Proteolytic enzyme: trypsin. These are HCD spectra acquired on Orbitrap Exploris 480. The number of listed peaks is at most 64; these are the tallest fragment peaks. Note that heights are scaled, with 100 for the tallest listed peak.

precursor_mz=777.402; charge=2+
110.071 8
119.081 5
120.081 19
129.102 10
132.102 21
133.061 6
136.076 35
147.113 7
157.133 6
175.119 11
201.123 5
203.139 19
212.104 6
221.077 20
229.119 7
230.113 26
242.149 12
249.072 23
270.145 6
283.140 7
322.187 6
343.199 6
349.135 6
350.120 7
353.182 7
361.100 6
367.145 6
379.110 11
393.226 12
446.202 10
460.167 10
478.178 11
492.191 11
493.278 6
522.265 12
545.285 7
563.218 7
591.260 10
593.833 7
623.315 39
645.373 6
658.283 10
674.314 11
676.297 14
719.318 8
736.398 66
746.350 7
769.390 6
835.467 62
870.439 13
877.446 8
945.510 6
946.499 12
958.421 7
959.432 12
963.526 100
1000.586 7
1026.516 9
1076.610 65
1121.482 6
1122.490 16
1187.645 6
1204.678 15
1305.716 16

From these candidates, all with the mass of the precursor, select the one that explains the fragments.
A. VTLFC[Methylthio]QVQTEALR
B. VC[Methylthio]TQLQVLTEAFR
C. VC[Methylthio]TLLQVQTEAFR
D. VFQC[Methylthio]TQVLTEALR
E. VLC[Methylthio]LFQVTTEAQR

B - VC[Methylthio]TQLQVLTEAFR. Matched b and y ions by option: 2 for A, 16 for B, 9 for C, 1 for D and 2 for E.

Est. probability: 90%
Peak annotations: 963.526 -> y_8, 736.398 -> y_6, 1076.610 -> y_9, 835.467 -> y_7, 623.315 -> y_5, 230.113 -> int(TQ), 249.072 -> b_2, 221.077 -> a_2, 120.081 -> Imm-F, 1305.716 -> y_11, 1204.678 -> y_10, 242.149 -> int(QL), 946.499 -> y_8-NH3, 393.226 -> y_3, 522.265 -> y_4, 379.110 -> int(C[Methylthio]TQ), 175.119 -> y_1, 478.178 -> b_4, 492.191 -> int(C[Methylthio]TQL), 591.260 -> b_5, 460.167 -> b_4-H2O, 719.318 -> b_6, 593.833 -> y_10-H2O++, 350.120 -> b_3, 1187.645 -> y_10-NH3, 361.100 -> int(C[Methylthio]TQ-H2O), 343.199 -> int(TQL), 212.104 -> int(TQ-H2O), 945.510 -> y_8-H2O, 322.187 -> y_2